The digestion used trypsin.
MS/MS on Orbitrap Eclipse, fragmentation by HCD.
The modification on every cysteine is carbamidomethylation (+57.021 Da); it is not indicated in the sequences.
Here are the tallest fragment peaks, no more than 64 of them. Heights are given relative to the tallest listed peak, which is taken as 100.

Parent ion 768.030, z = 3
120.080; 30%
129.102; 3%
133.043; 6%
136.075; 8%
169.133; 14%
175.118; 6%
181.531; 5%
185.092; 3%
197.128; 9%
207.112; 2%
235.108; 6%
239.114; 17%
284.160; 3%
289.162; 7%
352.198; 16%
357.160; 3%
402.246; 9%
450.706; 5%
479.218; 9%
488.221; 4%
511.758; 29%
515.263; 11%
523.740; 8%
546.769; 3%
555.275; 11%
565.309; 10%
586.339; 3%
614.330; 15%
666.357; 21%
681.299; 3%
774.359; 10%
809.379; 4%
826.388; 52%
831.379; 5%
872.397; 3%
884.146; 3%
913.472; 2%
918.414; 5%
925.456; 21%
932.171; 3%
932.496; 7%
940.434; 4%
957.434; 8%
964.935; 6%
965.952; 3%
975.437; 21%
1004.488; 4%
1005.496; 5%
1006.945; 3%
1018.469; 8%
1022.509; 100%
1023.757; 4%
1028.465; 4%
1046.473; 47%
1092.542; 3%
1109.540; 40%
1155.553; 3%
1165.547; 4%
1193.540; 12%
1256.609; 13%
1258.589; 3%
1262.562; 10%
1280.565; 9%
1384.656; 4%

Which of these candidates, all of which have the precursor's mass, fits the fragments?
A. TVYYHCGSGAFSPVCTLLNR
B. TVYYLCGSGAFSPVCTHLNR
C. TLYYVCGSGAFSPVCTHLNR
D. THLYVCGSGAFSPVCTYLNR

THLYVCGSGAFSPVCTYLNR, candidate D. Matched b and y ion counts: 3 for A, 3 for B, 3 for C and 26 for D.

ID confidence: very strong
Fragment ions: Imm-F at 120.080, Imm-C(cam) at 133.043, Imm-Y at 136.075, internal-PV-CO at 169.133, y1 at 175.118, internal-SP at 185.092, internal-PV at 197.128, internal-FS-CO at 207.112, internal-FS at 235.108, b2 at 239.114, internal-SPV at 284.160, y2 at 289.162, b3 at 352.198, internal-PVC at 357.160, y3 at 402.246, b8-H2O²⁺ at 450.706, b9-H2O²⁺ at 479.218, b9²⁺ at 488.221, y8²⁺ at 511.758, b4 at 515.263, b10²⁺ at 523.740, y9²⁺ at 555.275, y4 at 565.309, a5 at 586.339, b5 at 614.330, y5 at 666.357, b6 at 774.359, y6 at 826.388, b7 at 831.379, b8 at 918.414, y7 at 925.456, b9 at 975.437, y8 at 1022.509, b10-H2O at 1028.465, b10 at 1046.473, y9 at 1109.540, a11 at 1165.547, b11 at 1193.540, y10 at 1256.609, b12-H2O at 1262.562, b12 at 1280.565, y12 at 1384.656